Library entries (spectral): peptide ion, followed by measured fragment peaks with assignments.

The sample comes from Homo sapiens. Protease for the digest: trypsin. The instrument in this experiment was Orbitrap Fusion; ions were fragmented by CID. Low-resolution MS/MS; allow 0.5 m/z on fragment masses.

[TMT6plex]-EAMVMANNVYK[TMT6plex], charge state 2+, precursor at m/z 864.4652
	331.15:18 a_1
	359.31:43 b_1
	360.09:5
	376.35:59 y_1
	377.30:6 y_1 iso1
	402.33:6 a_2
	430.24:47 b_2
	431.15:10 b_2 iso1
	533.03:7
	534.56:5
	539.35:84 y_2
	540.40:19 y_2 iso1
	561.32:93 b_3
	562.28:40 b_3 iso1
	563.56:5
	632.30:7 a_4
	633.01:10
	633.79:10
	638.30:21 y_3
	639.14:6 y_3 iso1
	643.86:5
	660.48:97 b_4
	661.57:20 b_4 iso1
	735.46:9 y_4-NH3
	750.44:6
	751.44:44
	752.36:37
	753.26:8
	776.82:7
	779.94:7
	785.99:6
	791.34:63 b_5
	792.35:42 b_5 iso1
	793.37:6
	799.13:7
	805.98:6
	815.44:7
	829.10:6
	831.54:5
	832.43:11
	833.10:5
	834.08:15
	836.58:19
	841.06:7
	842.02:5
	842.66:7
	847.37:18
	847.97:25
	848.84:21
	849.66:15
	852.84:12
	855.41:10 parent-H2O^2+
	856.31:100 parent-NH3^2+
	857.72:8
	920.63:6 y_6-NH3
	936.28:6
	937.48:60 y_6
	938.47:40 y_6 iso1
	939.26:7
	949.66:7
	976.39:17 b_7
	977.45:19
	984.52:5
	1052.54:7
	1068.61:65 y_7
	1069.54:71
	1070.37:16
	1073.33:6
	1090.47:14 b_8
	1091.46:31
	1145.62:5
	1150.82:5
	1161.64:5 a_9
	1162.72:5
	1167.68:42 y_8
	1168.63:46
	1169.76:7
	1189.55:43 b_9
	1190.66:39 b_9 iso1
	1265.68:8
	1298.71:24 y_9
	1299.74:39
	1324.55:6
	1352.63:31 b_10
	1353.67:34
	1369.59:18 y_10
	1370.77:59
	1371.82:5
	1481.77:6
	1498.67:9
	1499.84:22
	1536.70:7
	1552.58:5
	1553.83:9
	1554.59:8
	1569.83:22
	1570.84:52
	1571.84:38
	1572.87:19
	1574.05:16
Certainty: 99%

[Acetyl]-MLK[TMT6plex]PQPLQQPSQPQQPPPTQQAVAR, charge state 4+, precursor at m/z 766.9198
	226.11:3
	313.25:2
	322.85:2 b_3^2+
	339.24:3
	354.20:11
	355.21:2
	436.01:6
	467.26:5
	484.34:11
	517.90:1
	524.05:1
	526.60:2
	533.07:100 y_10^2+
	534.57:1
	537.04:2
	538.35:2
	540.52:5 b_7^2+
	564.36:6
	567.12:5
	579.55:1
	588.27:4
	597.12:7
	604.64:5
	610.21:2
	615.53:2
	625.41:1
	643.22:2
	644.38:54 b_3
	645.43:14 b_3 iso1
	646.42:2
	666.28:9
	668.43:31 b_9^2+
	679.13:2
	679.91:5
	681.51:2
	692.35:9
	693.61:4
	700.23:2
	701.18:4
	709.28:11 y_13^2+
	710.04:17
	723.91:2
	733.07:5
	738.32:2
	746.91:2
	779.35:3
	780.39:2
	794.36:3
	808.11:6
	815.64:3
	816.47:1
	824.63:3 b_12^2+
	856.79:2
	857.69:2
	858.75:1
	865.88:58 y_16^2+
	869.49:25 b_5
	870.54:15
	871.78:3
	914.50:2
	915.21:2
	920.78:2
	922.46:2
	929.92:20 y_17^2+
	931.35:2
	937.29:2
	941.02:2
	964.71:2
	967.58:8 y_9
	968.57:4 y_9 iso1
	985.03:3
	986.44:2
	987.52:2
	992.71:2
	993.95:25 y_18^2+
	1001.57:37
	1004.52:7
	1005.57:3
	1016.48:1
	1064.60:32 y_10
	1065.59:20 y_10 iso1
	1066.54:5
	1079.73:5 b_7
	1080.69:3 b_7 iso1
	1090.39:2
	1099.17:19
	1132.59:4
	1133.59:2
	1192.62:2 y_11
	1193.76:2 y_11 iso1
	1207.76:5 b_8
	1208.78:3 b_8 iso1
	1211.79:10
	1335.75:8 b_9
	1336.81:8 b_9 iso1
	1337.85:2
	1357.74:3
	1358.75:3
	1647.95:5 b_12
	1648.94:5 b_12 iso1
Certainty: 99%

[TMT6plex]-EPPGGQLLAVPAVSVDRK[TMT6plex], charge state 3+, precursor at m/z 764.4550
	230.06:4
	266.85:12 y_2^2+
	331.26:7 a_1
	334.27:4
	342.57:2
	358.50:2
	359.15:15 b_1
	359.76:2
	360.36:1
	376.27:4 y_1
	398.30:6
	398.94:3
	437.13:1
	441.05:1
	454.91:24 b_7^2+
	456.10:4
	471.32:2
	511.43:10 b_8^2+
	532.47:6 y_2
	534.27:1
	542.29:2
	546.86:3 b_9^2+
	549.17:2
	550.96:21 y_8^2+
	600.80:4
	610.27:3 b_4
	612.81:6
	635.94:6
	639.65:2
	645.22:89 b_11^2+ or y_17^3+
	646.52:7
	647.87:1
	663.48:2
	667.29:2 b_5
	668.48:2
	692.49:4 y_11^2+
	724.97:2
	725.88:1
	734.55:1
	742.06:2
	742.85:2
	746.89:1
	747.84:3
	748.78:2
	749.46:2
	752.28:1
	752.93:3
	753.57:1
	755.69:5
	758.84:3
	784.80:5
	795.44:11 b_6
	796.33:4 b_6 iso1
	797.00:2
	809.38:1
	813.73:3
	828.78:2
	833.37:4
	834.41:5
	842.27:3
	870.23:3 y_15^2+
	889.47:2
	908.66:5 b_7
	909.65:3 b_7 iso1
	918.53:2 y_16^2+
	919.18:4
	930.74:1
	958.42:3
	963.81:3
	964.66:3
	967.53:100 y_17^2+
	969.45:2
	1003.46:1
	1013.15:8
	1021.75:2 b_8
	1022.79:4
	1031.95:2
	1058.91:2
	1059.63:2
	1067.71:18
	1069.07:6
	1083.69:4 y_8-NH3
	1084.71:4
	1092.65:3 b_9
	1093.56:2 b_9 iso1
	1096.97:2
	1100.76:29 y_8
	1101.79:19 y_8 iso1
	1102.83:3
	1191.73:6 b_10
	1192.64:2 b_10 iso1
	1199.76:3 y_9
	1200.79:1 y_9 iso1
	1270.79:3
	1271.80:3
	1383.84:1
	1401.82:2
	1402.84:2
	1759.97:1 b_16
	1761.02:3
Certainty: 99%